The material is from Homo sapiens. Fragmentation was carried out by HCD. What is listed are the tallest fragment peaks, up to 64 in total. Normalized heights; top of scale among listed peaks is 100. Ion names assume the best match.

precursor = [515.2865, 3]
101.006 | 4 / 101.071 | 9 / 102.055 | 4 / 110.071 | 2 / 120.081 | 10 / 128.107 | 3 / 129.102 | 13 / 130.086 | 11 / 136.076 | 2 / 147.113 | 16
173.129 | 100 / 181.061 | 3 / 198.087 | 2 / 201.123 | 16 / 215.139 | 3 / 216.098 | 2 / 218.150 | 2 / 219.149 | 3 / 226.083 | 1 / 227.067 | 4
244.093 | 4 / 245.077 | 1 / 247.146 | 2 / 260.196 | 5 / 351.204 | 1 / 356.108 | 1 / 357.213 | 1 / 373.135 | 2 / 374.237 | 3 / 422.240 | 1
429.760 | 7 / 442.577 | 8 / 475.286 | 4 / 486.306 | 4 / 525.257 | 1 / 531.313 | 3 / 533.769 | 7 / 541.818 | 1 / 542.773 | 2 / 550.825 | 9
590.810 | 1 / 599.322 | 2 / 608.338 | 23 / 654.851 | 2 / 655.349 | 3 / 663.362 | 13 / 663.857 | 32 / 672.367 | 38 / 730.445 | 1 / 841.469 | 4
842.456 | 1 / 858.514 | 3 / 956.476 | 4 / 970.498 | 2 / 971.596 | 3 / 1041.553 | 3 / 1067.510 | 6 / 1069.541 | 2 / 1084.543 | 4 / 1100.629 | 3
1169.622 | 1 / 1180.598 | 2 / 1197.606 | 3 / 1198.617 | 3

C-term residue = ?
Lysine [K].

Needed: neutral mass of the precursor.
(m/z − 1.00728) × 3 = 1542.838 Da.

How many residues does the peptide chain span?
It contains 13 residues.

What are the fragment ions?
ion	m/z
y1	147.11
y2	260.20
y3	374.24
y4	475.29
y7	858.51
y7(2+)	429.76
y8	971.60
y8(2+)	486.31
y9	1100.63
y9(2+)	550.83
y10(2+)	608.34
y11(2+)	672.37
b2	201.12
b8	970.50
y1-H2O	129.10
y1-NH3	130.09
y3-NH3	357.21
y9-H2O(2+)	541.82
y11-H2O(2+)	663.36
y11-NH3(2+)	663.86
a2	173.13
int. TN-H2O	198.09
int. TN	216.10
int. DE-H2O	227.07
int. QD	244.09
int. DE	245.08
int. QDE	373.14
imm(Q)	101.07
imm(E)	102.06

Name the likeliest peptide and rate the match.
SLQDEIQRVTNIK - firm

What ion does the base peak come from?
The peak at m/z 173.129 is assigned to a2, which represents the first 2 residues (SL), charge 1+, minus CO.

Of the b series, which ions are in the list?
b2 and b8.